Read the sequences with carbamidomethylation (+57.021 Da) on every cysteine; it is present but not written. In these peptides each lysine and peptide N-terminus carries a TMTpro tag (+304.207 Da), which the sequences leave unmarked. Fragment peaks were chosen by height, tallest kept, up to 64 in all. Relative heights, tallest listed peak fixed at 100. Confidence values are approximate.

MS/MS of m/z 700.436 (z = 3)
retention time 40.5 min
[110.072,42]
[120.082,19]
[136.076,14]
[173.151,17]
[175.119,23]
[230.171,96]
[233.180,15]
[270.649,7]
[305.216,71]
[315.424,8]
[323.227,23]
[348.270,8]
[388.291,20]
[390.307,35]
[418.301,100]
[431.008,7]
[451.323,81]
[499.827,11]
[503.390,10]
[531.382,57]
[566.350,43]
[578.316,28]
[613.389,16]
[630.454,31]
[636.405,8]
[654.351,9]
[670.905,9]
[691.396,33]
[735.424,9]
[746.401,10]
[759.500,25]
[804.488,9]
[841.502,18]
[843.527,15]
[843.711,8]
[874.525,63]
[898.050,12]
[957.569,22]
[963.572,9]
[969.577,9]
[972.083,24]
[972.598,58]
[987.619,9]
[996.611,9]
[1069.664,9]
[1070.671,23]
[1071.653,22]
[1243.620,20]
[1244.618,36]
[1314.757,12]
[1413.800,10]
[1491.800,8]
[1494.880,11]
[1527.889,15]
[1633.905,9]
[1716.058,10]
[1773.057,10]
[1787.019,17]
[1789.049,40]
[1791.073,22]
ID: LLVEDLNKDK
Probability correct: 0.99
PTMs: only the fixed ones | Theoretical neutral mass: 2098.2819 Da | Explained intensity: 42% | Bond coverage: 9 of 9 | Order not shown by the fragments: none
Fragment ions: tag ion = 305.216; a(1) = 390.307; b(1) = 418.301; y(1) = 451.323; y(3)^2+ = 499.827; a(2) = 503.390; b(2) = 531.382; y(2) = 566.350; y(5)^2+ = 613.389; b(3) = 630.454; y(6)^2+ = 670.905; y(7)^2+ = 735.424; b(4) = 759.500; y(9)^2+ = 841.502; b(5) = 874.525; b(6)-H2O = 969.577; b(6) = 987.619

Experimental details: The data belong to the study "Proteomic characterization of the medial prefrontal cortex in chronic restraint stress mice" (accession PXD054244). This one is from Mus musculus. The sample: material: medial prefrontal cortex. Digestion enzyme: trypsin. The instrument used was Orbitrap Fusion Lumos.